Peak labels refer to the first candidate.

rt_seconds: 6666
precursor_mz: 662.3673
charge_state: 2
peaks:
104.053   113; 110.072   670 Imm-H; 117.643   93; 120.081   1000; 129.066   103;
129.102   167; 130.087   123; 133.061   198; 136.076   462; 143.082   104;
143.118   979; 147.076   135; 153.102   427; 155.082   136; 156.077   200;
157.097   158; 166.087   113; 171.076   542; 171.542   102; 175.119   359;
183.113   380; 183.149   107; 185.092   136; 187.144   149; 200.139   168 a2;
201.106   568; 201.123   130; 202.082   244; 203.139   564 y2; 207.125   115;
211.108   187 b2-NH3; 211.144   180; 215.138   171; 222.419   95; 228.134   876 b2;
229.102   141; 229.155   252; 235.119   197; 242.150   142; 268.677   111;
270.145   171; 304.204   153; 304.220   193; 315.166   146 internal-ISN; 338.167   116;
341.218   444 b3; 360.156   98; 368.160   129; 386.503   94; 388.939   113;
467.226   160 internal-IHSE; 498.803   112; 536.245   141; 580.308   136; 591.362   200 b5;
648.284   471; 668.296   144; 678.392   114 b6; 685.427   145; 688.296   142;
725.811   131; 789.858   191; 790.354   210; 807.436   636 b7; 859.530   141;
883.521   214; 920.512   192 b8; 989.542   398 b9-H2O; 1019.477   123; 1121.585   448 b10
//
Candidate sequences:
* LNLIHSEISNLA [99%]
Modified residues: none | Precursor mass error: +0.5 ppm | Bond coverage: 7 of 11 | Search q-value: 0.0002 | Measured neutral mass: 1322.720 Da | Termini: one end was not made by the enzyme | Order taken from the database: L1-N2, I4-H5, S9-N10, L11-A12

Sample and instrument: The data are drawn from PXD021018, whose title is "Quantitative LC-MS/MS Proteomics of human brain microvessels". The biological source of the sample is Homo sapiens. Sample details: material: brain microvessels; extract: tryptic peptides (FASP). The enzyme used for digestion was trypsin. MS/MS on Q Exactive HF, fragmentation by HCD.